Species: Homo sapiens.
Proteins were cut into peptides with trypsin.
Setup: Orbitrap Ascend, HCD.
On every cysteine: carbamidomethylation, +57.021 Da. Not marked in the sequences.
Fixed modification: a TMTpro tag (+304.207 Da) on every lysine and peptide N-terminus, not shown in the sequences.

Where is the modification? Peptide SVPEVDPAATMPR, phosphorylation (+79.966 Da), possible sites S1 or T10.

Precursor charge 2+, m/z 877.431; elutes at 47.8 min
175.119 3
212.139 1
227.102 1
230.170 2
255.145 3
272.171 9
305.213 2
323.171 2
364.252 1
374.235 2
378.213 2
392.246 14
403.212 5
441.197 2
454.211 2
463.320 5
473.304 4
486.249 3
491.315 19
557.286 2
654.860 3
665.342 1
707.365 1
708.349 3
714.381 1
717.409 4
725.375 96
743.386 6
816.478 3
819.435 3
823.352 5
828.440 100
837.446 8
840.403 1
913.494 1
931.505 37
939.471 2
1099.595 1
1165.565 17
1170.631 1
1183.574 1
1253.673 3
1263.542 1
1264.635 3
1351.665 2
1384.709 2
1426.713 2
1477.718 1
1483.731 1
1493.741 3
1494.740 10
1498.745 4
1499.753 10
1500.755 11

What is seen for b1 at 392.246, b2 at 491.315 and b6 at 931.505 fits T10 and does not fit S1. The modified residue is T10: SVPEVDPAAT[+79.9663]MPR.

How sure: 99%
Peak annotations: 175.12 y1, 227.10 int. PE, 255.15 y2-NH3, 272.17 y2, 305.21 tag ion, 364.25 a1, 392.25 b1, 403.21 y3, 441.20 int. PEVD, 463.32 a2, 473.30 b2-H2O, 486.25 y4-H3PO4, 491.32 b2, 557.29 y5-H3PO4, 717.41 b4, 725.38 y7-H3PO4, 816.48 b5, 823.35 y7, 828.44 p-H3PO4++, 840.40 y8-H3PO4, 913.49 b6-H2O, 931.51 b6, 939.47 y9-H3PO4, 1099.60 b8, 1165.57 y11-H3PO4, 1170.63 b9, 1253.67 b10-H3PO4, 1263.54 y11, 1264.64 y12-H3PO4, 1384.71 b11-H3PO4